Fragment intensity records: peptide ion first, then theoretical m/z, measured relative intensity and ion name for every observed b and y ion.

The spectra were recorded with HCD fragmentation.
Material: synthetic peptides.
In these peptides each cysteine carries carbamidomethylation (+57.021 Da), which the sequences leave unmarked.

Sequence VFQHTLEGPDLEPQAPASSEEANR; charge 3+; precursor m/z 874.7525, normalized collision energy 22
480.72 17 [y_9^2]
489.24 1 [y_4]
516.24 5 [y_10^2]
562.77 4 [b_10^2]
613.31 1 [b_5]
618.28 1 [y_5]
619.31 7 [b_11^2]
628.80 100 [y_12^2]
683.84 20 [b_12^2]
693.32 3 [y_13^2]
705.32 1 [y_6]
726.39 2 [b_6]
732.36 2 [b_13^2]
749.86 1 [y_14^2]
792.35 3 [y_7]
796.39 6 [b_14^2]
831.91 29 [b_15^2]
855.44 6 [b_7]
855.90 1 [y_16^2]
863.39 2 [y_8]
884.41 4 [y_17^2]
912.46 2 [b_8]
915.95 1 [b_17^2]
948.93 1 [y_18^2]
959.47 2 [b_18^2]
960.44 40 [y_9]
1002.99 1 [b_19^2]
1031.48 7 [y_10]
1124.53 5 [y_21^2]
1124.54 5 [b_10]
1132.03 1 [b_21^2]
1159.53 2 [y_11]
1237.62 5 [b_11]
1256.59 24 [y_12]
1366.66 45 [b_12]
1385.63 1 [y_13]
1591.78 1 [b_14]
1662.81 4 [b_15]

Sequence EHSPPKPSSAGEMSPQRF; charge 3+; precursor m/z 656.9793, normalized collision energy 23
166.09 7 [y_1]
267.11 45 [b_2]
274.15 7 [y_4^2]
317.67 5 [y_5^2]
354.14 26 [b_3]
383.19 3 [y_6^2]
476.22 4 [y_8^2]
509.75 9 [b_10^2]
538.26 6 [b_11^2]
547.30 34 [y_4]
602.78 17 [b_12^2]
634.33 31 [y_5]
647.30 18 [y_12^2]
668.30 19 [b_13^2]
711.82 21 [b_14^2]
765.37 17 [y_6]
808.40 95 [y_15^2]
851.91 100 [y_16^2]
894.41 5 [y_7]
951.44 14 [y_8]
1018.50 4 [b_10]

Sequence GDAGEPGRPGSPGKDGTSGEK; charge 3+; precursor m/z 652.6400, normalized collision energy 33
147.11 2 [y_1]
173.06 5 [b_2]
244.09 7 [b_3]
301.11 5 [b_4]
333.18 2 [y_3]
411.20 1 [y_8^2]
420.21 2 [y_4]
430.16 5 [b_5]
488.24 4 [y_10^2]
491.22 1 [b_11^2]
578.28 7 [y_6]
608.79 2 [y_13^2]
686.84 1 [y_14^2]
693.30 6 [y_7]
715.36 3 [y_15^2]
740.33 2 [b_8]
763.88 100 [y_16^2]
828.40 6 [y_17^2]
856.91 25 [y_18^2]
878.42 2 [y_9]
892.43 8 [y_19^2]
975.47 3 [y_10]
981.44 2 [b_11]
1216.58 2 [y_13]